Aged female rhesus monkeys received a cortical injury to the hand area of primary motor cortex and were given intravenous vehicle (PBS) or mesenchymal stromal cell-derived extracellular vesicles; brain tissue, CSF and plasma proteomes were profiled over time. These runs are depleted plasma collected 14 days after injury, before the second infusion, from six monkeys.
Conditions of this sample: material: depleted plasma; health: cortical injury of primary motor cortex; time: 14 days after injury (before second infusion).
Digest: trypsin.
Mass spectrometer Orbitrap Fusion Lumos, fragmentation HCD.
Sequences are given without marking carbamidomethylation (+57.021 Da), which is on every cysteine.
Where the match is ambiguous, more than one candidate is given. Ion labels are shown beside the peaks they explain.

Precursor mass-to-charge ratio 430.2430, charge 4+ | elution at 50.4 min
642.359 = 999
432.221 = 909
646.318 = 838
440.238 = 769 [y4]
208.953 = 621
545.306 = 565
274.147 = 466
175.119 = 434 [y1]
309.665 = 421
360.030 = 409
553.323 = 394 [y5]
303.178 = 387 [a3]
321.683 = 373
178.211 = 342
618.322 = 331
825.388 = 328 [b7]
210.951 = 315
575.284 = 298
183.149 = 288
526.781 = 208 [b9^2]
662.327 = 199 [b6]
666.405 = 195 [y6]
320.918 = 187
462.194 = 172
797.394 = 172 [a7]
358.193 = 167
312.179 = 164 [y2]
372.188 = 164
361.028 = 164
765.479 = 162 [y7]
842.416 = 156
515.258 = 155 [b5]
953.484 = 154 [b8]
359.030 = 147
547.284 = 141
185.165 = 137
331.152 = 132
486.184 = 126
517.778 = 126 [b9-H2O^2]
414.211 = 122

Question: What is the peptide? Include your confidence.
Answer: SSRPSFYKVILGAHR (confident, 99%)

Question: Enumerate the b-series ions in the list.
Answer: b5, b6, b7, b8 and b9.

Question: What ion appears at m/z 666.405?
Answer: The m/z 666.405 peak is y6, meaning the last 6 residues (ILGAHR), charge 1+.

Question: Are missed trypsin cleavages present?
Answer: 1, namely after K8.